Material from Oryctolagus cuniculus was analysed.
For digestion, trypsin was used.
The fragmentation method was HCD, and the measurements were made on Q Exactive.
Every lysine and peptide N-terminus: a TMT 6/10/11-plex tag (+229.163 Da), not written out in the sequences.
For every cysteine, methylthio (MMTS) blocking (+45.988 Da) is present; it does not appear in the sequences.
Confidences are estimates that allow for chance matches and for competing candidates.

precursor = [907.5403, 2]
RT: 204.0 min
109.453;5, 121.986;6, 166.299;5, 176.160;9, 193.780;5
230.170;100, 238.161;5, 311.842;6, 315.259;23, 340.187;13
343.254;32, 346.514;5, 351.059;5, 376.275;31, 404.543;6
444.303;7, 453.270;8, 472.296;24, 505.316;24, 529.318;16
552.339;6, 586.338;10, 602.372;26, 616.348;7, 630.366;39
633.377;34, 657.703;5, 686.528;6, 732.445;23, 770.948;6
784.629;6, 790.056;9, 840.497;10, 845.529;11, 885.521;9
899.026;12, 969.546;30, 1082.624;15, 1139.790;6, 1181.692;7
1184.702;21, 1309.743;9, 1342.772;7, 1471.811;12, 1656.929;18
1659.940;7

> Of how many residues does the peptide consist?
It has 12 residues.

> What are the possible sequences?
IEGTPLEIVQEK (confidence 99%)

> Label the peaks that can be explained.
230.170	tag ion
315.259	a1
340.187	int PLE
343.254	b1
376.275	y1
444.303	a2
453.270	int PLEI
472.296	b2
505.316	y2
529.318	b3
552.339	int PLEIV
602.372	a4
616.348	y3-NH3
630.366	b4
633.377	y3
732.445	y4
840.497	b6
845.529	y5
899.026	parent-NH3 2+
969.546	b7
1082.624	b8
1181.692	b9
1184.702	y8
1309.743	b10
1342.772	y10
1471.811	y11